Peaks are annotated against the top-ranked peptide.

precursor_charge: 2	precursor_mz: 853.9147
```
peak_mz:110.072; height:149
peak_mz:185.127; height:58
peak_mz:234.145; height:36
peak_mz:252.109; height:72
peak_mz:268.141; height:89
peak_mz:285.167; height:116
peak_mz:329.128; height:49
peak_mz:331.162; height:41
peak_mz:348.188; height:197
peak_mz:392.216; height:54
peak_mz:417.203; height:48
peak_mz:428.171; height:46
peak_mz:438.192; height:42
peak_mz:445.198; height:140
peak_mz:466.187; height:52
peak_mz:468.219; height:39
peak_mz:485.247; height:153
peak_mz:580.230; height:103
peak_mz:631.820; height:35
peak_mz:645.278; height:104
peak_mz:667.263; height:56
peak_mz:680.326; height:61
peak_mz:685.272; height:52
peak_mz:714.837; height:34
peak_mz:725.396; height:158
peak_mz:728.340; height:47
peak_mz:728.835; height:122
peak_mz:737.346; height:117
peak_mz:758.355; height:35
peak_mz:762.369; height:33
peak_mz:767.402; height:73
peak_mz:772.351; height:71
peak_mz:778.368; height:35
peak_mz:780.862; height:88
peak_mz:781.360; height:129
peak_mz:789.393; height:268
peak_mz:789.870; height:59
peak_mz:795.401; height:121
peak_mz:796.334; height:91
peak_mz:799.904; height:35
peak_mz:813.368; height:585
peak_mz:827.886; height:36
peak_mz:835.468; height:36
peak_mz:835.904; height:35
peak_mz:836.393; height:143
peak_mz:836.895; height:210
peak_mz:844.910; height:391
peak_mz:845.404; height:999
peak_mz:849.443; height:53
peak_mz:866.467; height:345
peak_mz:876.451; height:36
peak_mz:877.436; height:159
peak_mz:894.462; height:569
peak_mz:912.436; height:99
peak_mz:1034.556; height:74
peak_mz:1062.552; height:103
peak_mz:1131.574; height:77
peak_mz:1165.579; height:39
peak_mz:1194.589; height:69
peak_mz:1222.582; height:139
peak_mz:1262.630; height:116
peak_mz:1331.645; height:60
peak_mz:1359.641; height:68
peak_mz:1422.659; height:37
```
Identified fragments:
imm H	110.072
y2	234.145
internal HN	252.109
b2-17	268.141
b2	285.167
internal PAC(cam)	329.128
y3-17	331.162
y3	348.188
a3	417.203
b3-17	428.171
b3	445.198
internal PAC(cam)H	466.187
y4-17	468.219
y4	485.247
internal PAC(cam)HN	580.230
y12^2	631.820
y5	645.278
internal PAC(cam)HNS	667.263
b12^2	680.326
b13-18^2	728.340
b13-17^2	728.835
b13^2	737.346
b14-17^2	772.351
b7-17	778.368
b14^2	780.862
b14^2 M+1	781.360
y7-17	796.334
y7	813.368
precursor-18^2	844.910
precursor-17^2	845.404
a8	866.467
b8-18	876.451
b8-17	877.436
b8	894.462
y8	912.436
a10	1034.556
b10	1062.552
y11	1165.579
a11	1194.589
b11	1222.582
y12	1262.630
a12	1331.645
b12	1359.641
y13	1422.659
Best candidate: QRC(cam)PPGVVPAC(cam)HNSK, probability 99%
Precursor mass error: +0.5 ppm
Explained intensity: 79%
Cleavages seen: 10 of 14
Observed mass: 1705.815 Da

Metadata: The sample under study is from Homo sapiens. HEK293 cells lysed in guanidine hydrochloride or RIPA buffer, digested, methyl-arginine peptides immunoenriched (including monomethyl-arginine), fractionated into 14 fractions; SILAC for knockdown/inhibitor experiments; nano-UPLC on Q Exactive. The sample: strain: HEK293; material: cells; extract: total proteome; method: SILAC labelling; fraction: 12. Protease: trypsin. Precursors were fragmented using HCD.